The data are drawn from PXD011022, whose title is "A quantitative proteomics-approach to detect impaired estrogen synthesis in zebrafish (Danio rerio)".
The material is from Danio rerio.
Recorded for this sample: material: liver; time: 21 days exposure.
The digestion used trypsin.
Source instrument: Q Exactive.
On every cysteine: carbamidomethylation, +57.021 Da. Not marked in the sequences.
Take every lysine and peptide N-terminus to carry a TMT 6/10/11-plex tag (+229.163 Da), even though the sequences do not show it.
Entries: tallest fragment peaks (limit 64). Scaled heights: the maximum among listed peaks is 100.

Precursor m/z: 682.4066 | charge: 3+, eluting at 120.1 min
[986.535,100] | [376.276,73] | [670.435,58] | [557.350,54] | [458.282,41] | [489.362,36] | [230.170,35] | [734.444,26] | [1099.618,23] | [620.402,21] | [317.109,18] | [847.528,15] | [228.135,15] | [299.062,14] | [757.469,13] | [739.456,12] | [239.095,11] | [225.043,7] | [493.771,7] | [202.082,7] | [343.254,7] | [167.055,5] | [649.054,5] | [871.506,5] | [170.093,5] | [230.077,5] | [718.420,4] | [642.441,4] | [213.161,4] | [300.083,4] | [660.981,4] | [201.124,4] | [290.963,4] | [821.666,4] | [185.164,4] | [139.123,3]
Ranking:
  LDVLSNDLVINMIK: 0.99
Modified residues: only the fixed ones; Molecular formula: C86[13C]8H163N19[15N]2O26S; Calculated mass: 2044.2008 Da; Protein match: Fructose-1,6-bisphosphatase 1 (fbp1b, Q7T337); Position in protein: 74-87; Species: Danio rerio; Neutral mass: 2044.198 Da; Residues whose order the peaks leave open: none
Identified fragments: int VL-CO = 185.164, int LS = 201.124, int SN = 202.082, int VL = 213.161, int IN = 228.135, int ND = 230.077, tag ion = 230.170, int SND = 317.109, b_1 = 343.254, y_1 = 376.276, b_2 = 458.282, y_2 = 489.362, b_3 = 557.350, y_3 = 620.402, a_4 = 642.441, b_4 = 670.435, y_4 = 734.444, b_5-H2O = 739.456, b_5 = 757.469, y_5 = 847.528, b_6 = 871.506, b_7 = 986.535, b_8 = 1099.618